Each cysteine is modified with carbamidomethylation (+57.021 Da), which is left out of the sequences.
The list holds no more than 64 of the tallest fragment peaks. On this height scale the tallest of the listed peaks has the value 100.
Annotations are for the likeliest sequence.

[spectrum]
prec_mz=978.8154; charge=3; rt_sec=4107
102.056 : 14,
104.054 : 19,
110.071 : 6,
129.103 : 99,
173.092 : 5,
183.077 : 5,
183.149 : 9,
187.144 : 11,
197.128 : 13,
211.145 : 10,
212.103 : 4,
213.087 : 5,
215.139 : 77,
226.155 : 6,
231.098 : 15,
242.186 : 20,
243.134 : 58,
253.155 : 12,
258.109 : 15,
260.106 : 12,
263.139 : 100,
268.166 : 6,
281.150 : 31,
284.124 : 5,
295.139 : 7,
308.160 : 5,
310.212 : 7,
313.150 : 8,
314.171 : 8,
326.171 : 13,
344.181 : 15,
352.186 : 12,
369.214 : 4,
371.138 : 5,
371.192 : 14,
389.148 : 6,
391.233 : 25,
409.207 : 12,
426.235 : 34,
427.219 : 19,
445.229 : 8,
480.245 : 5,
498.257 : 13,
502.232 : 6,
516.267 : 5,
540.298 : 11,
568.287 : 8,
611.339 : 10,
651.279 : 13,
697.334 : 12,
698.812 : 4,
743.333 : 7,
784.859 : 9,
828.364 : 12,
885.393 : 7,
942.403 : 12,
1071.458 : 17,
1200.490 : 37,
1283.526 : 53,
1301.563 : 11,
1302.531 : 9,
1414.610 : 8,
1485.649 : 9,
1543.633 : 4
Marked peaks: E immonium = 102.056, M immonium = 104.054, H immonium = 110.071, a2 = 215.139, b2 = 243.134, int EAG = 258.109, int AGM = 260.106, y2 = 263.139, b3 = 314.171, int ETL-H2O = 326.171, int ETL = 344.181, b4 = 371.192, int EAGM = 389.148, y3 = 391.233, int TELT = 445.229, b5 = 502.232, int PLYGH = 568.287, int PLYGHE = 697.334
Hits:
1. LEAGMPLYGHEMNEETLATELTLKPF (60%)

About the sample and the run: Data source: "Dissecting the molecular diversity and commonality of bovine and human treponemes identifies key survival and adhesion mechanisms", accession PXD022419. Experimental condition: organism: Treponema pedis; material: cell pellet. The protease here was trypsin. Note that the instrument was Q Exactive.